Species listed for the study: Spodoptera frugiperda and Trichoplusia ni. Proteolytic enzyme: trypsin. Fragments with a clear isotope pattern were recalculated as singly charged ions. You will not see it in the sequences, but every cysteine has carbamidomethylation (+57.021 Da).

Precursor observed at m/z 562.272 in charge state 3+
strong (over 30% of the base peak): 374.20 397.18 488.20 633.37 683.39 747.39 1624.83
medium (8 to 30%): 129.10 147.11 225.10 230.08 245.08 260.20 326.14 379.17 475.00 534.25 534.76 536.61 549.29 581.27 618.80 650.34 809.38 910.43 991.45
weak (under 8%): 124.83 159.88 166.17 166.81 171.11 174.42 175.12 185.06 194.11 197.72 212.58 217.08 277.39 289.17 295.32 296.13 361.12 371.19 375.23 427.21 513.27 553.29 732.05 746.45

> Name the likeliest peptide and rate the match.
SHTAPSIDEPTSSDIK
Est. probability: 99%

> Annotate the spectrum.
147.11	y1
260.20	y2
375.23	y3
549.29	y5
650.34	y6
747.39	y7
374.20	y7^2
991.45	y9
225.10	b2
326.14	b3
397.18	b4
581.27	b6
809.38	b8
129.10	y1-18
379.17	b4-18
217.08	int. DE-28
245.08	int. DE
488.20	int. PTSSD

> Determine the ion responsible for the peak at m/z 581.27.
At m/z 581.27: b6, corresponding to the first 6 residues (SHTAPS), charge 1+.